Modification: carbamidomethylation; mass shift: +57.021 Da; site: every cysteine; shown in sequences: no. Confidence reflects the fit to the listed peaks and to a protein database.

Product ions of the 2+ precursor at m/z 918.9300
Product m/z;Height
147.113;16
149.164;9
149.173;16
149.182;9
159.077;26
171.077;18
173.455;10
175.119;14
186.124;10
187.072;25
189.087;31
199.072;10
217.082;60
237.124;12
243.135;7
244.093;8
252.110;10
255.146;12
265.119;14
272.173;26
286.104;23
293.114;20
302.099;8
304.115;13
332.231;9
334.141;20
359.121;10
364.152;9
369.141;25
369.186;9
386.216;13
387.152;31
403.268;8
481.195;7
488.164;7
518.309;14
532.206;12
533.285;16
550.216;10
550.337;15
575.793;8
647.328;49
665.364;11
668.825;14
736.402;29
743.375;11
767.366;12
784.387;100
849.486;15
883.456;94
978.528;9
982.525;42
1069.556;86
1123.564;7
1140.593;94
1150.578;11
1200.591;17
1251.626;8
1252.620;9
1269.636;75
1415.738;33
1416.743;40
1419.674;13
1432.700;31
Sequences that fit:
- SESTYEASVVHNFNPR: 0.99
Modifications: none
Monoisotopic mass: 1835.8438 Da
Error: +0.9 ppm
Bonds covered: 14 of 15
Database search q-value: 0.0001
Protein match: Uncharacterized protein (HMPREF0397_0711, D5RBX6)
Neutral mass: 1835.845 Da
Fragment annotation: y1 175.119 | y2 272.173 | y3 386.216 | y4 533.285 | y5 647.328 | y6 784.387 | y7 883.456 | y8 982.525 | y9 1069.556 | y10 1140.593 | y11 1269.636 | y12 1432.700 | b2 217.082 | b3 304.115 | y2-NH3 255.146 | y3-NH3 369.186 | y10-NH3 1123.564 | y11-H2O 1251.626 | y11-NH3 1252.620 | b2-H2O 199.072 | b3-H2O 286.104 | b4-H2O 387.152 | b5-H2O 550.216 | a2 189.087 | AS internal 159.077 | TY-CO internal 237.124 | HN internal 252.110 | TY internal 265.119 | YE internal 293.114 | YEA internal 364.152 | ESTY internal 481.195

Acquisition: Origin (species): Fusobacterium nucleatum subsp. nucleatum ATCC 23726. Enzymatic digestion was performed using trypsin. MS instrument: Orbitrap Fusion | fragmentation: HCD.